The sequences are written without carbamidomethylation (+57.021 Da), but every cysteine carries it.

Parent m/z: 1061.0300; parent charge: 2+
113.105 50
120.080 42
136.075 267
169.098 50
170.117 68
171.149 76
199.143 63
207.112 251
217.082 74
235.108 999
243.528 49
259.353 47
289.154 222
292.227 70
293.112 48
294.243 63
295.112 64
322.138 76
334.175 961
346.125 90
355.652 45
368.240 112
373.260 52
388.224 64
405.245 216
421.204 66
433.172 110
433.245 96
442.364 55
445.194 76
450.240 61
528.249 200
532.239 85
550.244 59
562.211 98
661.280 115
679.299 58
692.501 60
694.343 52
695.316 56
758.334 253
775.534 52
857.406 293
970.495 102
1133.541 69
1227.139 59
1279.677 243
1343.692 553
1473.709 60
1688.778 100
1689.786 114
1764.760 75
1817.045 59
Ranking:
1. YAVVSEEPIYIVTEYMSK - 99%
Modifications: none; Theoretical neutral mass: 2120.0388 Da; Precursor mass error: +3.2 ppm; Explained intensity: 61%; Protein: Proto-oncogene tyrosine-protein kinase Src (SRC, P12931); Position in protein: 329-346; Taxon: Homo sapiens; Precursor neutral mass: 2120.045 Da; Residues whose order the peaks leave open: Y1-A2, S5-E7, P8-I9, T13-E14, Y15-K18
Assigned peaks: Imm-Y at 136.075, internal VV-CO at 171.149, internal VV at 199.143, a_2 at 207.112, internal SE at 217.082, b_2 at 235.108, internal EY at 293.112, internal YM at 295.112, b_3 at 334.175, internal SEE at 346.125, b_4 at 433.245, internal VSEE at 445.194, y_4 at 528.249, y_6 at 758.334, y_7 at 857.406, y_8 at 970.495, y_9 at 1133.541, y_11 at 1343.692

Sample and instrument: The origin of the sample is Homo sapiens. Experimental condition: extract: multidrug inhibitor bead kinase enrichment; method: 2 m monolithic silica-C18 column, Q Exactive. Spectra were acquired by HCD fragmentation.